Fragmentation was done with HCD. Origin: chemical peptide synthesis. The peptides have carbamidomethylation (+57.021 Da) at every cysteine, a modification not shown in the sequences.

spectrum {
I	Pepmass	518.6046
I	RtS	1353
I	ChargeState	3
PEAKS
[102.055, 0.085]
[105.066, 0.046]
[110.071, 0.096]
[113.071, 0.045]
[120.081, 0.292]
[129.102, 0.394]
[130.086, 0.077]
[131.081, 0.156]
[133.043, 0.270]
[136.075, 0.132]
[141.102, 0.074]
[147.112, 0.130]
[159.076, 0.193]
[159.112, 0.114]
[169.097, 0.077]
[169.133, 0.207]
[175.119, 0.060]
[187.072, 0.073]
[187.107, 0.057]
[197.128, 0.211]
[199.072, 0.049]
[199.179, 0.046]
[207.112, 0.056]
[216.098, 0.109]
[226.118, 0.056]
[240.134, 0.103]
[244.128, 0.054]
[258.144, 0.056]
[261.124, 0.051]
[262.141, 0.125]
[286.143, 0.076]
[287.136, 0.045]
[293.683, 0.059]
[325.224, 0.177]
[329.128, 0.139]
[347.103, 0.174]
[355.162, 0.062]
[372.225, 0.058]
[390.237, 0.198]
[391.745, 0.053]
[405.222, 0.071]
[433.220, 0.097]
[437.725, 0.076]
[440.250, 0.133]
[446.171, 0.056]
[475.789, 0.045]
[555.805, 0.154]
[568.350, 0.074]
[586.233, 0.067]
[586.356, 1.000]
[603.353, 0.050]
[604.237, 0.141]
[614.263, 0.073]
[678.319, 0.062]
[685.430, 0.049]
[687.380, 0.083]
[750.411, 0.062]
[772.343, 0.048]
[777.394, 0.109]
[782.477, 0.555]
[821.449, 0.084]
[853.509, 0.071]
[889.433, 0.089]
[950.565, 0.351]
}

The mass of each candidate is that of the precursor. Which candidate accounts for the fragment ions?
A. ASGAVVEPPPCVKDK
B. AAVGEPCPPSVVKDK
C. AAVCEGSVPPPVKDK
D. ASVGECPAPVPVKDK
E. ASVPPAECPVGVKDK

D - ASVGECPAPVPVKDK. Matched b and y ion counts: 6 for A, 3 for B, 5 for C, 16 for D and 5 for E.

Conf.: very high, 99%
Ions assigned: imm E = 102.06; y_1-H2O = 129.10; y_1-NH3 = 130.09; a_2 = 131.08; imm C(cam) = 133.04; int. PA-CO = 141.10; y_1 = 147.11; b_2 = 159.08; int. PA = 169.10; int. PV-CO = 169.13; int. GE = 187.07; y_3-NH3(2+) = 187.11; int. PV = 197.13; b_3-H2O = 240.13; y_2-H2O = 244.13; b_3 = 258.14; y_2 = 262.14; y_5(2+) = 293.68; int. PVK = 325.22; int. CPA = 329.13; int. GEC = 347.10; y_3-H2O = 372.23; y_3 = 390.24; y_7(2+) = 391.75; int. PVKD = 440.25; int. VGEC = 446.17; y_9(2+) = 475.79; y_10(2+) = 555.81; y_5-H2O = 568.35; b_6-H2O = 586.23; y_5 = 586.36; b_6 = 604.24; y_6 = 685.43; b_8 = 772.34; y_7 = 782.48; y_8 = 853.51; y_9 = 950.57